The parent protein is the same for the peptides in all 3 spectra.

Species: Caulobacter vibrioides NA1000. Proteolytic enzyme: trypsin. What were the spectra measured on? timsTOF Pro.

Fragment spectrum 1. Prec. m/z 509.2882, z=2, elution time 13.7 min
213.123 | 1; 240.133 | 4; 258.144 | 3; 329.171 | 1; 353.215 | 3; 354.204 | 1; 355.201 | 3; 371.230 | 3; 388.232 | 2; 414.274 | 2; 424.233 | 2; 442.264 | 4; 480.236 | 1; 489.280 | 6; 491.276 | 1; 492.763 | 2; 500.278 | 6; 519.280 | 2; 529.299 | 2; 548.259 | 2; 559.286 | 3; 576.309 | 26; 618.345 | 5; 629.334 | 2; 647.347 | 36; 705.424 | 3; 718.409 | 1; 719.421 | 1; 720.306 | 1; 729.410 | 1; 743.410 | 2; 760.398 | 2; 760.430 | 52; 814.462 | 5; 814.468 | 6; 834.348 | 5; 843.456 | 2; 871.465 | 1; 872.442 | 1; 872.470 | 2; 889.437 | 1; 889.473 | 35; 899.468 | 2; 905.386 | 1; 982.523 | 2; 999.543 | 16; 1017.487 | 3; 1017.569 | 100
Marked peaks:
- y3 +VNR, 388.23
- y4 +T, 489.28
- y5 +S, 576.31
- y6 +A, 647.35
- y7 +L, 760.43
- y8 +E, 889.47
- b2 +KE, 258.14
- b3 +L, 371.23
- b4 +A, 442.26
- b5 +S, 529.30
- b7 +TV, 729.41
- b8 +N, 843.46
- y5-NH3, 559.29
- y6-H2O, 629.33
- y7-NH3, 743.41
- y8-H2O, 871.47
- y8-NH3, 872.44
- b2-H2O, 240.13
- b3-H2O, 353.22
- b3-NH3, 354.20
- b4-NH3++, 213.12
- a4, 414.27
- precursor-H2O++, 500.28
- precursor, 1017.57
Candidate: KELASTVNR
Posterior probability: 99%

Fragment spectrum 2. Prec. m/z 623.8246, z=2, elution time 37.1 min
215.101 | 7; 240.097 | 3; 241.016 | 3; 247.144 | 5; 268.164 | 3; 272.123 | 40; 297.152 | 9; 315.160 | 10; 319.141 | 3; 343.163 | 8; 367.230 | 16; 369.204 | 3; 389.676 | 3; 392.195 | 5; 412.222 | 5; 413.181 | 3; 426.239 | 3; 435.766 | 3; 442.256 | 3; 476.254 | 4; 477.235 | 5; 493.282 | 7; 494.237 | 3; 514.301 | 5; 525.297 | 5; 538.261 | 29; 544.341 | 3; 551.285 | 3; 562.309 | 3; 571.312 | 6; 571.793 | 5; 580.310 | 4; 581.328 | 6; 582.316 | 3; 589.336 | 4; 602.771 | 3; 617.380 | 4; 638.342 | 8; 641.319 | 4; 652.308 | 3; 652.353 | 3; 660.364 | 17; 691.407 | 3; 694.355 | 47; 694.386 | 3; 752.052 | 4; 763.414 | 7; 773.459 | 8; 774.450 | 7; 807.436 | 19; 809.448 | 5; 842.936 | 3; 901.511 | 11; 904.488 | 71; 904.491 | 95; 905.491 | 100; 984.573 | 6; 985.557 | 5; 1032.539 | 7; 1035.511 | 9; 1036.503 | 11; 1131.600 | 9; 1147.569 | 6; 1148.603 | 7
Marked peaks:
- y4, 538.26
- y6 +GV, 694.36
- y7 +L, 807.44
- y8 +P, 904.49
- y10 +GA, 1032.54
- y11 +D, 1147.57
- b2 +VD, 215.10
- b3 +G, 272.12
- b4 +A, 343.16
- internal PLG, 268.16
- internal PLGV, 367.23
- internal PLGVF, 514.30
Candidate: VDGAPLGVFTDR
Posterior probability: 99%

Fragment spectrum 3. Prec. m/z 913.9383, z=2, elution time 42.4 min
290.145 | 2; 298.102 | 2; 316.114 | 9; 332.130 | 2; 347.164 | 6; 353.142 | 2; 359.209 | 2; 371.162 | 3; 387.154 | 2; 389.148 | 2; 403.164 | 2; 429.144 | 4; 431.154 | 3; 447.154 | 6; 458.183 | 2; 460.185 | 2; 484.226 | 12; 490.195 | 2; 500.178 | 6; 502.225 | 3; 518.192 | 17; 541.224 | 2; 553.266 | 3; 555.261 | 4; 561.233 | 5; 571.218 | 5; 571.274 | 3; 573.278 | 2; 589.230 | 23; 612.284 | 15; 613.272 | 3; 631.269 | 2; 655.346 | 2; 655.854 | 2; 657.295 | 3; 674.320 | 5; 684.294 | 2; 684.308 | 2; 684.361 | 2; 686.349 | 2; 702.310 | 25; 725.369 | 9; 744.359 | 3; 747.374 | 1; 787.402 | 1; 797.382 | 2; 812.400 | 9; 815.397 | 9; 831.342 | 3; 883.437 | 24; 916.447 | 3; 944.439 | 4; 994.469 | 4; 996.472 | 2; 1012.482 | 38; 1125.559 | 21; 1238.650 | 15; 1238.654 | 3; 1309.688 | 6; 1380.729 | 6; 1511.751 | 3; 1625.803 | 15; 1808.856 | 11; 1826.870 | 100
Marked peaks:
- y2 +DR, 290.15
- y3 +G, 347.16
- y4 +H, 484.23
- y5 +A, 555.26
- y6 +G, 612.28
- y7 +L, 725.37
- y8 +S, 812.40
- y9 +A, 883.44
- y10 +E, 1012.48
- y11 +I, 1125.56
- y12 +L, 1238.65
- y13 +A, 1309.69
- y13++, 655.35
- y14 +A, 1380.73
- y15 +M, 1511.75
- b3 +EAD, 316.11
- b4 +M, 447.15
- b5 +A, 518.19
- b6 +A, 589.23
- b7 +L, 702.31
- b8 +I, 815.40
- b9 +E, 944.44
- y10-H2O, 994.47
- y15-H2O++, 747.37
- b3-H2O, 298.10
- b4-H2O, 429.14
- b5-H2O, 500.18
- b6-H2O, 571.22
- b7-H2O, 684.31
- b8-H2O, 797.38
- a5, 490.20
- a6, 561.23
- a7, 674.32
- a8, 787.40
- a9, 916.45
- precursor, 1826.87
- internal ADMA, 389.15
Candidate: EADMAALIEASLGAHGDR
Posterior probability: 99%

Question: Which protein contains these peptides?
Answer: histidine kinase (CCNA_03003, A0A0H3CB64).

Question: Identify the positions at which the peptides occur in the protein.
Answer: KELASTVNR (275-283), VDGAPLGVFTDR (391-402), EADMAALIEASLGAHGDR (420-437).

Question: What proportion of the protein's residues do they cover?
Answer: The peptides include 39 of the 556 residues of the protein (7%).